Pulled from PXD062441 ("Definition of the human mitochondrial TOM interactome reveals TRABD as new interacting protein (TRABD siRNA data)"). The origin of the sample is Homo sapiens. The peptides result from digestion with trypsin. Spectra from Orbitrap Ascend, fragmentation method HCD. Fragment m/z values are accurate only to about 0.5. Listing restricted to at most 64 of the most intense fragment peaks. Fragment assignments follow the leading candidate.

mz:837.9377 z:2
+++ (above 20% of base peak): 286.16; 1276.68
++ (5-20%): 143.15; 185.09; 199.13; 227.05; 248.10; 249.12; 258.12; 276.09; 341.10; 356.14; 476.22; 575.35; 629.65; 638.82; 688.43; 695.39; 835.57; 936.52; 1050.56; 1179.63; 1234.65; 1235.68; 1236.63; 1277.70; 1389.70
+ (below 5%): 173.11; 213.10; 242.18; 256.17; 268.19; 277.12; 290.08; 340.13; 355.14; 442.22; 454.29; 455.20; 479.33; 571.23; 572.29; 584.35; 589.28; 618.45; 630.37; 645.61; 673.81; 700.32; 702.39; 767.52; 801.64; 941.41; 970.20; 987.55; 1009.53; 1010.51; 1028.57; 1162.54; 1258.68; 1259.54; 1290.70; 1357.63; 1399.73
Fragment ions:
185.09 y1 +R[+10.0083]
256.17 y2 +A
476.22 y4 +GY
575.35 y5 +V
688.43 y6 +I
835.57 y7 +F
936.52 y8 +T
1050.56 y9 +N
1179.63 y10 +E
1276.68 y11 +P
638.82 y11 2+
1389.70 y12 +L
695.39 y12 2+
173.11 b2 +DG
286.16 b3 +L
987.55 b9
1162.54 y10-NH3
1258.68 y11-H2O
268.19 b3-H2O
258.12 a3
1277.70 y11 M+1
Proposed sequence: DGLLPENTFIVGYAR[+10.0083]
Probability: 99%
Other possibilities: none found
Modifications: a heavy SILAC label on R15
Precursor error: -2.6 ppm
Matched intensity: 57%
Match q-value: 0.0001
Protein's organism: Homo sapiens
Measured neutral mass: 1673.861 Da